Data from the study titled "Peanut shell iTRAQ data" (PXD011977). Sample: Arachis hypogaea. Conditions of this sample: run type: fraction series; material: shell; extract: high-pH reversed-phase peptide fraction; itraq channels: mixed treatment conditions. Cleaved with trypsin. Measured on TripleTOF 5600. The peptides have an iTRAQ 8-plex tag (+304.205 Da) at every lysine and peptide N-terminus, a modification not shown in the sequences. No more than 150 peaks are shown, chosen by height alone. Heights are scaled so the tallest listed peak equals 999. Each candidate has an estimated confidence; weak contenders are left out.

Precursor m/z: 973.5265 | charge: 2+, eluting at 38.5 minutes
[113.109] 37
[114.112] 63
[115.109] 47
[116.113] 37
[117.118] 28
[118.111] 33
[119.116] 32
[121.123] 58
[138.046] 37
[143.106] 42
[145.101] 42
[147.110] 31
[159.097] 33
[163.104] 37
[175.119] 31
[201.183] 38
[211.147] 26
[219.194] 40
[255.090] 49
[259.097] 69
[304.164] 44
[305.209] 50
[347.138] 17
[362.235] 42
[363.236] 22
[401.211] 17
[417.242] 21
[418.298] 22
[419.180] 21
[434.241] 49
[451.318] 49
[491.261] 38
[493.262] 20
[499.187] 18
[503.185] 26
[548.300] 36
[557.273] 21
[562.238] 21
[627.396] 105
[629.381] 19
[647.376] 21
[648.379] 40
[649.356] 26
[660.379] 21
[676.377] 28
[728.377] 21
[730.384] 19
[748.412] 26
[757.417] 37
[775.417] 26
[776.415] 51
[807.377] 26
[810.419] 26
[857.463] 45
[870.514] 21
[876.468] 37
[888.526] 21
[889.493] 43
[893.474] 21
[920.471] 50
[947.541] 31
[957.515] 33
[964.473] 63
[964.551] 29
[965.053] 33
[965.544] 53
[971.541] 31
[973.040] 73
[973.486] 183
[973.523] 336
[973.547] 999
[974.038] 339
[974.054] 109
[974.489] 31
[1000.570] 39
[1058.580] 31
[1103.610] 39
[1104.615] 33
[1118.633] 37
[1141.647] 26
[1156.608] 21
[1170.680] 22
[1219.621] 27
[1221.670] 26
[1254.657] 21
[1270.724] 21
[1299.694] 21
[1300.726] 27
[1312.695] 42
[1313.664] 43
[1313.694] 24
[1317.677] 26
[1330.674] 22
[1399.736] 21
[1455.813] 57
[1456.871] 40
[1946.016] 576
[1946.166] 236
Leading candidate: GEGVQ(+0.98)LSTLEPLLER (prob. 0.25) / GEGVQLSTLEPLLER at M+1 (prob. 0.20)
Either deamidation, or the instrument picked a heavier isotope.
Measured neutral mass: 1945.038 Da
Annotation under the best match:
113.109: reporter ion
114.112: reporter ion
115.109: reporter ion
116.113: reporter ion
117.118: reporter ion
118.111: reporter ion
119.116: reporter ion
121.123: reporter ion
175.119: y1
304.164: y2
362.235: b1
363.236: b1 13C
417.242: y3
548.300: b3
627.396: y5
647.376: b4
748.412: a5
776.415: b5
889.493: b6
964.551: prec-H2O 2+
965.053: prec-H2O 2+ 13C
973.547: prec 2+
974.054: prec 2+ 13C
1170.680: y10
1299.694: y11
1399.736: b11-NH3
1455.813: y13